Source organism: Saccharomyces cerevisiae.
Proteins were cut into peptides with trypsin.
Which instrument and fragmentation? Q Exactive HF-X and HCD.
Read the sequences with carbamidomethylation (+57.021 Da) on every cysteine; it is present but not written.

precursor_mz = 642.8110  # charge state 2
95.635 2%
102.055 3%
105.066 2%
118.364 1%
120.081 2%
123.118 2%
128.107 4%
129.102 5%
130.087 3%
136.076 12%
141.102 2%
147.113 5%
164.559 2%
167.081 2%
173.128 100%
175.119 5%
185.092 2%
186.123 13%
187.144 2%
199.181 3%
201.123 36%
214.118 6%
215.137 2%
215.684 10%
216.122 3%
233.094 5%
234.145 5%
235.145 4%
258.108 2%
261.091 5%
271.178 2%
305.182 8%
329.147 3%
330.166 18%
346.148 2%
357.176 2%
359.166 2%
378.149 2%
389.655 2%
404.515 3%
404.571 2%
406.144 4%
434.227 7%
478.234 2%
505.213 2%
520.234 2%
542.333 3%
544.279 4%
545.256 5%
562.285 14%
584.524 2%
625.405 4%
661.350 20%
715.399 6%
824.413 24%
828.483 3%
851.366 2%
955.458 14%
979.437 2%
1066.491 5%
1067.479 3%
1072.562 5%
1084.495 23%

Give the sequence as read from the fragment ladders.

The neutral mass of the precursor (m/z 642.8110, 2+) is 1283.607 Da.

y ions: C-terminus first, starting mass water plus a proton (19.018):
y1 147.113: +128.095 = K
y2 234.145: +87.032 = S
y3 305.182: +71.037 = A
y4 434.227: +129.045 = E
y5 562.285: +128.058 = Q
y6 661.350: +99.065 = V
y7 824.413: +163.063 = Y
y8 955.458: +131.045 = M
y9 1084.495: +129.037 = E
From the final y ion to the whole peptide (MH+): 200.12 = a gap, perhaps L/I + S, or T + V

Starting from a proton (1.007), the b series reads from the N-terminus:
b2 201.123: +200.116 = a gap, perhaps L/I + S, or T + V
b3 330.166: +129.043 = E

Partial sequence: {200.116}EMYVQEASK.

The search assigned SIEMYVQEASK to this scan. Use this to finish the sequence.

Gap 200.116 -> SI (200.116)
Whole peptide: calculated 1283.607 Da, measured 1283.607.

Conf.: 99%
Fragment annotation:
mz,ion
102.055,immonium E
129.102,y1-H2O
130.087,y1-NH3
136.076,immonium Y
147.113,y1
173.128,a2
201.123,b2
233.094,EM-CO internal
234.145,y2
258.108,QE internal
261.091,EM internal
305.182,y3
329.147,QEA internal
330.166,b3
357.176,VQE internal
434.227,y4
478.234,y8++
544.279,y5-H2O
545.256,y5-NH3
562.285,y5
661.350,y6
824.413,y7
955.458,y8
1066.491,y9-H2O
1067.479,y9-NH3
1084.495,y9